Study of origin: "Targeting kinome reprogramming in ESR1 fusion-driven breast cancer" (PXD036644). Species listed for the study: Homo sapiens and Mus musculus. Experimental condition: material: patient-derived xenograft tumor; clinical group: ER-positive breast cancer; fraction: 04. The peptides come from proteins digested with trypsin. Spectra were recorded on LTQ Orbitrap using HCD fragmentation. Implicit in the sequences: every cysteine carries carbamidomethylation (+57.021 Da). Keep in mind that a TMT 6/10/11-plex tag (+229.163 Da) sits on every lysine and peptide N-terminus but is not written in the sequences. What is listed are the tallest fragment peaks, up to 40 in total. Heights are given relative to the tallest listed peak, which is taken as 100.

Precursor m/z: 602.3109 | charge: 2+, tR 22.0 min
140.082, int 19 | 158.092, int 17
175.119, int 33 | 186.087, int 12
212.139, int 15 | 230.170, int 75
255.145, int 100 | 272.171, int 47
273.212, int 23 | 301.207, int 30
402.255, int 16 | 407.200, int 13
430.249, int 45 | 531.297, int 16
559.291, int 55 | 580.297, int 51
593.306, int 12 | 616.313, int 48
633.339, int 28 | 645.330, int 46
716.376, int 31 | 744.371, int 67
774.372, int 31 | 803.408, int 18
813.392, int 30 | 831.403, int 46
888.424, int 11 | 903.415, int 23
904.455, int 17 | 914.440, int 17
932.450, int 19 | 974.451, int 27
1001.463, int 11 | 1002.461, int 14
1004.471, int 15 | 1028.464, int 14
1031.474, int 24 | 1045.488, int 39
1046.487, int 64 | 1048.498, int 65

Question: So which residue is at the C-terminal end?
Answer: It is arginine (R).

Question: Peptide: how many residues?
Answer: 9 residues in total.

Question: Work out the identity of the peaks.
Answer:
175.119 → y1 +R
272.171 → y2 +P
645.330 → y6
774.372 → y7 +E
903.415 → y8 +E
301.207 → b1 +A
430.249 → b2 +E
559.291 → b3 +E
616.313 → b4 +G
744.371 → b5 +Q
831.403 → b6 +S
932.450 → b7 +T
158.092 → y1-NH3
255.145 → y2-NH3
813.392 → b6-H2O
914.440 → b7-H2O
273.212 → a1
402.255 → a2
531.297 → a3
716.376 → a5
803.408 → a6
904.455 → a7
593.306 → prec-H2O 2+
186.087 → int GQ
230.170 → intact tag

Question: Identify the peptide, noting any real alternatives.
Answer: AEEGQSTPR
Assignment confidence: almost certain

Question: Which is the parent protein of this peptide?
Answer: Protein Shroom2 (SHROOM2, Q13796, Homo sapiens), residues 956 to 964.

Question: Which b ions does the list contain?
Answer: b1, b2, b3, b4, b5, b6 and b7.

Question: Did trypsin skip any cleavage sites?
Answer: No, none.